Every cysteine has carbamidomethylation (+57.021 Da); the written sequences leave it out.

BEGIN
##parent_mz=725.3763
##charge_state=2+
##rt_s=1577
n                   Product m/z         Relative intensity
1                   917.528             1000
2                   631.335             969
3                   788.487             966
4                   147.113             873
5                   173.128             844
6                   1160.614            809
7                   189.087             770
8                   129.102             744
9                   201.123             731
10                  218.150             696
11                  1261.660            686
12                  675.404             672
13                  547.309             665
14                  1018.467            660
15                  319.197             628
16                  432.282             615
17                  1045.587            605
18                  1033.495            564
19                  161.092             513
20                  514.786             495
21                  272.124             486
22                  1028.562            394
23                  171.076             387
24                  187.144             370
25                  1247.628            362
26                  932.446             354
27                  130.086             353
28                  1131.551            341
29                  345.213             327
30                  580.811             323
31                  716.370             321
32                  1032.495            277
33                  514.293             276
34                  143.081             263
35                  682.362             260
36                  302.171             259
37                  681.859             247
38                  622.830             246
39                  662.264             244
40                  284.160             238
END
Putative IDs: {"STTDQELKDLTAK": "firm"}
Modified residues: none
Molecular formula: C60H104N16O25
Theoretical neutral mass: 1448.7359 Da
Explained intensity: 82%
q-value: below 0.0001
Protein match: Peptidase family M56, BlaR1 (Fjoh_2769, A5FG73)
Species: Flavobacterium johnsoniae
Neutral mass: 1448.738 Da
Order taken from the database: none
Ion assignments:
m/z 917.528: y8
m/z 631.335: y11++
m/z 788.487: y7
m/z 147.113: y1
m/z 1160.614: y10
m/z 189.087: b2
m/z 129.102: y1-H2O
m/z 201.123: y2-NH3
m/z 218.150: y2
m/z 1261.660: y11
m/z 675.404: y6
m/z 547.309: y5
m/z 1018.467: b9
m/z 319.197: y3
m/z 432.282: y4
m/z 1045.587: y9
m/z 161.092: a2
m/z 514.786: y9-NH3++
m/z 272.124: b3-H2O
m/z 1028.562: y9-NH3
m/z 171.076: b2-H2O
m/z 130.086: y1-NH3
m/z 1131.551: b10
m/z 580.811: y10++
m/z 716.370: prec-H2O++
m/z 514.293: y9-H2O++
m/z 682.362: y12++ 13C
m/z 302.171: y3-NH3
m/z 681.859: y12++
m/z 662.264: b6

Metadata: The sample is from Flavobacterium johnsoniae UW101. The sample: strain: UW101; extract: SDS-PAGE gel bands, trypsin digest. Digestion: trypsin. These spectra were measured on Orbitrap Fusion Lumos.